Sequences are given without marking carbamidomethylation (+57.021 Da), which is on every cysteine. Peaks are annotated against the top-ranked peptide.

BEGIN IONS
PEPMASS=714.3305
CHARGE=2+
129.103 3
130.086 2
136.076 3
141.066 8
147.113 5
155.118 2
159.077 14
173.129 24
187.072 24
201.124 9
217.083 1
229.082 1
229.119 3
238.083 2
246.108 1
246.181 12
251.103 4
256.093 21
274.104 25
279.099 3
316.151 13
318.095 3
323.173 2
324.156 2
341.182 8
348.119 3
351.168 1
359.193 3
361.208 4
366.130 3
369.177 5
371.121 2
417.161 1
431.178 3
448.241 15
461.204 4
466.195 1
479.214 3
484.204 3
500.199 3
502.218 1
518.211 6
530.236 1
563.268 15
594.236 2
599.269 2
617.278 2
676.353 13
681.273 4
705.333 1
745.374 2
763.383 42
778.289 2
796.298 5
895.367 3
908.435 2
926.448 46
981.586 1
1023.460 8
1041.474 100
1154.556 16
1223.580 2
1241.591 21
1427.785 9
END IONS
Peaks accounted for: 129.103 [y1-H2O]; 130.086 [y1-NH3]; 136.076 [imm. Y]; 147.113 [y1]; 159.077 [a2]; 173.129 [int SI-CO]; 187.072 [b2]; 201.124 [int SI]; 217.083 [int ES]; 229.119 [int ID]; 246.108 [a3]; 246.181 [y2]; 251.103 [int YS]; 256.093 [b3-H2O]; 274.104 [b3]; 279.099 [int DY]; 316.151 [int SID]; 318.095 [int DSD]; 348.119 [int DYS-H2O]; 361.208 [y3]; 366.130 [int DYS]; 369.177 [b4-H2O]; 417.161 [int DSDV]; 431.178 [int LDSD]; 448.241 [y4]; 479.214 [int SIDY]; 484.204 [b5-H2O]; 502.218 [b5]; 563.268 [y5]; 676.353 [y6]; 705.333 [prec-H2O++]; 745.374 [y7-H2O]; 763.383 [y7]; 908.435 [y8-H2O]; 926.448 [y8]; 1023.460 [y9-H2O]; 1041.474 [y9]; 1154.556 [y10]; 1223.580 [y11-H2O]; 1241.591 [y11]
Likeliest peptide: GESIDYSLDSDVK (very high, 99%)

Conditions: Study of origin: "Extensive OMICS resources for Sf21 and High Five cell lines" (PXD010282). The study's record names Spodoptera frugiperda and Trichoplusia ni. Experimental condition: strain: High Five; material: cells; extract: tryptic peptides, high pH reversed-phase prefractionated; method: MaxQuant Andromeda peak list, HCD FTMS. Proteins were cut into peptides with trypsin. Peaks come from MaxQuant's processed lists, in which most multiply charged fragments are given as 1+.